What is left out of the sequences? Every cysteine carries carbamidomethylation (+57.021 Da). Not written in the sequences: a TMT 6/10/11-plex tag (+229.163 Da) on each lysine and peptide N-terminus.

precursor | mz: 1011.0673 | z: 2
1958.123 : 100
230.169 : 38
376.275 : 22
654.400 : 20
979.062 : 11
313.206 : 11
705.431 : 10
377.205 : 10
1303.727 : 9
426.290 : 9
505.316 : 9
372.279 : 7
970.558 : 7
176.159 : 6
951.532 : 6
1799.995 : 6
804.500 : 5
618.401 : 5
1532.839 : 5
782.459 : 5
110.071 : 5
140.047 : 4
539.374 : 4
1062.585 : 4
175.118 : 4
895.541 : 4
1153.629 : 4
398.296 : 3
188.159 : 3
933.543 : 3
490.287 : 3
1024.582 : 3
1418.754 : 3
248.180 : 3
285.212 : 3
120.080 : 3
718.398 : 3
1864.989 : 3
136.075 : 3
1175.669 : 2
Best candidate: M[Oxidation]IIDGALEEVSLEK
ID confidence: 99%
Modifications: oxidation on M1
Monoisotopic mass: 2020.1168 Da
Precursor mass error: +1.6 ppm
Matched intensity: 51%
Cleavages seen: 12 of 13
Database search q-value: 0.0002
Protein's organism: Nematostella vectensis
Neutral mass: 2020.120 Da
Stretches of unproven order: G5-A6
Annotation: y1 376.275, y2 505.316, y3 618.401, y4 705.431, y5 804.500, y6 933.543, y7 1062.585, y8 1175.669, y10 1303.727, y11 1418.754, b1 377.205, b2 490.287, b4 718.398, b2-CH4SO 426.290, b3-CH4SO 539.374, b4-CH4SO 654.400, b6-CH4SO 782.459, b7-CH4SO 895.541, b8-CH4SO 1024.582, b9-CH4SO 1153.629, p-CH4SO++ 979.062, whole tag 230.169

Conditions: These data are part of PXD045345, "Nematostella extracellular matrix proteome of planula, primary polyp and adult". The material is from Nematostella vectensis. Conditions of this sample: material: decellularized mesoglea (extracellular matrix). Proteins were subjected to digestion with trypsin. Instrument of acquisition: Q Exactive.